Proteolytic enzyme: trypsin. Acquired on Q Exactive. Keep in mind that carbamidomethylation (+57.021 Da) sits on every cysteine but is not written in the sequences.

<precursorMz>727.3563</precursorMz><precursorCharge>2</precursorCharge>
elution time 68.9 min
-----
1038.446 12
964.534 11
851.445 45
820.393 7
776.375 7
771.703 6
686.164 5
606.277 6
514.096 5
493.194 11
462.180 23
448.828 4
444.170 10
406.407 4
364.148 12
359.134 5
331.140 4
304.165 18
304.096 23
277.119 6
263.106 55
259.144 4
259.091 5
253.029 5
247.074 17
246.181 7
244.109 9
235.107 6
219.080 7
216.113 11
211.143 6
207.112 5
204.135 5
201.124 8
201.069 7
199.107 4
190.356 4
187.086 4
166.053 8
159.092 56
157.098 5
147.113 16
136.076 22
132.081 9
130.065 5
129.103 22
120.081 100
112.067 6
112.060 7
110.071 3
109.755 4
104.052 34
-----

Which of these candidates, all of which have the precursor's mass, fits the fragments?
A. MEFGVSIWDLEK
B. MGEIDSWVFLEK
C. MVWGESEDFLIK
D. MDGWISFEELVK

Best fit: D
b and y ions matched in the spectrum: 1 for A, 1 for B, 2 for C and 6 for D.

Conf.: confident, 99%
Fragment annotation: 147.113 [y1], 246.181 [y2], 851.445 [y7], 964.534 [y8], 247.074 [b2], 304.096 [b3], 129.103 [y1-18], 219.080 [a2], 201.124 [internal IS], 207.112 [internal SF-28], 216.113 [internal GW-28], 235.107 [internal SF], 244.109 [internal GW], 259.091 [internal EE], 277.119 [internal FE], 359.134 [internal DGW], 364.148 [internal SFE], 493.194 [internal SFEE], 104.052 [immonium M], 120.081 [immonium F], 159.092 [immonium W]